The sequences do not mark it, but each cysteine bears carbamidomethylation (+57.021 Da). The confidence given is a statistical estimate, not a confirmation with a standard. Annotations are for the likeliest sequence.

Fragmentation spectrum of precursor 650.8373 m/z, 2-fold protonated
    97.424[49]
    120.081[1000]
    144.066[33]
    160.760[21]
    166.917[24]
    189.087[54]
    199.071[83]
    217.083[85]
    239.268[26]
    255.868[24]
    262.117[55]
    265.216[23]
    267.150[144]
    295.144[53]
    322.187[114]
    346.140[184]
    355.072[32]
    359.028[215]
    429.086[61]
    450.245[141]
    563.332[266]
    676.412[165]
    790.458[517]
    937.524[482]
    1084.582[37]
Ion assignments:
mz,ion
120.081,imm F
189.087,a(2)
199.071,b(2)-H2O
217.083,b(2)
262.117,int(FN)
267.150,int(FF-CO)
295.144,int(FF)
322.187,y(2)
346.140,b(3)-H2O
450.245,y(3)
563.332,y(4)
676.412,y(5)
790.458,y(6)
937.524,y(7)
1084.582,y(8)
Peptide call: DTFFNIIQRF
Probability correct: 0.99
Modifications: none
Theoretical neutral mass: 1299.6612 Da
Source protein: FO synthase subunit 2 (cofH2, A0A060HQN5)
Organism: Nitrososphaera viennensis
Precursor neutral mass: 1299.660 Da
Residues the ladder does not order: D1-T2, R9-F10

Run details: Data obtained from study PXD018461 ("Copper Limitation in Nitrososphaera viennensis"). The sample analysed here came from Nitrososphaera viennensis EN76. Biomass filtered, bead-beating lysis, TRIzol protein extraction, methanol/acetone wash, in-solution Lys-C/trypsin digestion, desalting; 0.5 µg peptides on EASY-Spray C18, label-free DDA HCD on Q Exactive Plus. Sample details: strain: EN76; material: cells; treatment: copper limitation (TETA chelator); time: 13 days; extract: TRIzol protein extract. Proteins were subjected to digestion with trypsin. Acquired on Q Exactive Plus. Peaks come from MaxQuant's processed lists, in which most multiply charged fragments are given as 1+.